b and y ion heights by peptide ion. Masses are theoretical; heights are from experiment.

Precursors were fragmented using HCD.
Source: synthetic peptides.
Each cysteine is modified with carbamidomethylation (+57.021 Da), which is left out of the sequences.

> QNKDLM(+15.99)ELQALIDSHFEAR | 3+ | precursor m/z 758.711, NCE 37
175.119 / 33 [y1]
243.109 / 10 [b2]
246.156 / 38 [y2]
300.161 / 7 [b5++]
330.167 / 16 [y5++]
373.679 / 20 [b6++]
375.199 / 11 [y3]
438.200 / 7 [b7++]
487.738 / 11 [y8++]
494.742 / 7 [b8++]
522.267 / 39 [y4]
544.280 / 7 [y9++]
599.315 / 5 [b5]
659.326 / 25 [y5]
746.350 / 100 [b6]
861.385 / 97 [y7]
974.469 / 75 [y8]
1087.553 / 38 [y9]
1158.590 / 48 [y10]
1286.649 / 18 [y11]

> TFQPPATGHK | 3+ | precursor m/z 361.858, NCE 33
147.113 / 36 [y1]
221.624 / 2 [y4++]
249.123 / 21 [b2]
284.172 / 34 [y2]
305.669 / 15 [y6++]
341.193 / 28 [y3]
354.195 / 17 [y7++]
377.182 / 17 [b3]
442.241 / 47 [y4]
474.235 / 11 [b4]
513.278 / 37 [y5]
610.331 / 100 [y6]
707.383 / 32 [y7]

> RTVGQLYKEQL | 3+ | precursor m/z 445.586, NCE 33
132.102 / 15 [y1]
207.627 / 1 [b4++]
258.156 / 17 [b2]
259.153 / 1 [y4++]
260.160 / 4 [y2]
271.656 / 3 [b5++]
328.198 / 1 [b6++]
357.224 / 33 [b3]
389.203 / 3 [y3]
397.226 / 1 [y6++]
414.246 / 65 [b4]
517.298 / 18 [y4]
538.298 / 14 [b9++]
542.305 / 100 [b5]
602.328 / 6 [b10++]
655.389 / 21 [b6]
680.361 / 22 [y5]
793.445 / 5 [y6]
818.452 / 19 [b7]

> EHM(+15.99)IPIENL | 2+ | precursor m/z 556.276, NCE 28
132.102 / 18 [y1]
246.145 / 40 [y2]
267.109 / 9 [b2]
312.644 / 12 [b5++]
369.186 / 5 [b6++]
375.187 / 8 [y3]
414.144 / 40 [b3]
433.707 / 8 [b7++]
490.729 / 8 [b8++]
527.228 / 100 [b4]
585.324 / 21 [y5]
624.281 / 14 [b5]
737.365 / 44 [b6]
866.408 / 39 [b7]
980.451 / 20 [b8]

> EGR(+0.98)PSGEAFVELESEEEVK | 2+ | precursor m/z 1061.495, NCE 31
147.113 / 8 [y1]
187.071 / 5 [b2]
246.181 / 14 [y2]
344.156 / 59 [b3]
375.224 / 8 [y3]
504.266 / 14 [y4]
633.309 / 10 [y5]
714.305 / 2 [b7]
720.341 / 34 [y6]
785.342 / 1 [b8]
849.384 / 30 [y7]
889.920 / 100 [y16++]
932.411 / 1 [b9]
962.468 / 35 [y8]
968.463 / 1 [y17++]
1031.479 / 12 [b10]
1091.510 / 72 [y9]
1190.579 / 49 [y10]
1337.647 / 41 [y11]
1408.684 / 39 [y12]
1537.727 / 7 [y13]
1594.748 / 13 [y14]
1681.780 / 7 [y15]
1778.833 / 38 [y16]

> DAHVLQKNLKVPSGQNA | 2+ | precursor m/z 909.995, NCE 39
187.071 / 3 [b2]
204.098 / 5 [y2]
324.130 / 100 [b3]
332.156 / 2 [y3]
389.178 / 1 [y4]
423.199 / 40 [b4]
476.210 / 2 [y5]
536.283 / 15 [b5]
573.263 / 23 [y6]
623.867 / 2 [b11++]
664.341 / 8 [b6]
672.331 / 4 [y7]
792.436 / 2 [b7]
800.426 / 1 [y8]
906.479 / 2 [b8]
1019.563 / 4 [b9]
1147.658 / 2 [b10]
1246.727 / 2 [b11]

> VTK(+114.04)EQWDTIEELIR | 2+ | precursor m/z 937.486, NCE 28
175.119 / 23 [y1]
201.123 / 3 [b2]
288.203 / 10 [y2]
401.287 / 18 [y3]
443.261 / 25 [b3]
501.238 / 4 [b7++]
530.330 / 19 [y4]
572.304 / 29 [b4]
659.372 / 43 [y5]
700.362 / 23 [b5]
772.456 / 23 [y6]
837.428 / 87 [y12++]
873.504 / 41 [y7]
886.442 / 26 [b6]
887.952 / 52 [y13++]
988.531 / 83 [y8]
1001.469 / 13 [b7]
1102.516 / 6 [b8]
1174.610 / 100 [y9]
1215.600 / 11 [b9]
1302.669 / 75 [y10]
1344.643 / 5 [b10]
1431.711 / 69 [y11]
1673.849 / 5 [y12]
1699.854 / 4 [b13]

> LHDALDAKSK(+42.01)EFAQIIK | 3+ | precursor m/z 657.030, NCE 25
147.113 / 13 [y1]
251.150 / 48 [b2]
260.197 / 3 [y2]
366.177 / 8 [b3]
437.214 / 2 [b4]
550.298 / 5 [b5]
553.316 / 2 [y9++]
561.301 / 2 [b10++]
625.822 / 3 [b11++]
652.882 / 40 [y11++]
665.325 / 18 [b6]
710.396 / 7 [y12++]
719.445 / 6 [y6]
766.938 / 12 [y13++]
798.904 / 13 [b14++]
802.456 / 18 [y14++]
848.488 / 6 [y7]
855.446 / 9 [b15++]
859.970 / 100 [y15++]
928.499 / 2 [y16++]
1105.625 / 7 [y9]

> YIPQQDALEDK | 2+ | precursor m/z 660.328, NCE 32
147.113 / 5 [y1]
262.140 / 13 [y2]
277.155 / 7 [b2]
391.182 / 4 [y3]
473.727 / 2 [y8++]
504.266 / 4 [y4]
522.254 / 100 [y9++]
575.304 / 10 [y5]
690.330 / 9 [y6]
818.389 / 19 [y7]
946.448 / 9 [y8]
1043.500 / 43 [y9]

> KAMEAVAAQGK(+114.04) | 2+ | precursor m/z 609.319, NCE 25
200.139 / 7 [b2]
261.156 / 53 [y1]
318.177 / 100 [y2]
331.180 / 9 [b3]
446.236 / 26 [y3]
460.222 / 8 [b4]
517.273 / 54 [y4]
531.260 / 17 [b5]
545.271 / 12 [y10++]
588.310 / 75 [y5]
630.328 / 71 [b6]
687.378 / 17 [y6]
701.365 / 49 [b7]
758.416 / 16 [y7]
772.402 / 47 [b8]
887.458 / 9 [y8]
900.461 / 79 [b9]
957.482 / 30 [b10]
1018.499 / 18 [y9]
1089.536 / 16 [y10]

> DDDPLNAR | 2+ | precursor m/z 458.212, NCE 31
175.119 / 5 [y1]
231.061 / 30 [b2]
246.156 / 6 [y2]
285.672 / 33 [y5++]
346.088 / 8 [b3]
360.199 / 21 [y3]
443.141 / 2 [b4]
473.283 / 23 [y4]
570.336 / 100 [y5]
685.363 / 14 [y6]

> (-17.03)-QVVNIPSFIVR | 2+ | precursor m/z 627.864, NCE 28
175.119 / 4 [y1]
274.187 / 2 [y2]
310.176 / 10 [b3]
359.716 / 4 [y6++]
387.271 / 2 [y3]
424.219 / 22 [b4]
534.340 / 1 [y4]
537.303 / 19 [b5]
621.372 / 4 [y5]
718.425 / 100 [y6]
831.509 / 5 [y7]
945.552 / 6 [y8]

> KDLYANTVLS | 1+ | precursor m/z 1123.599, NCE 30
244.129 / 35 [b2]
357.213 / 25 [b3]
520.277 / 37 [b4]
591.314 / 78 [b5]
705.357 / 32 [b6]
806.404 / 48 [b7]
905.473 / 100 [b8]
1018.557 / 76 [b9]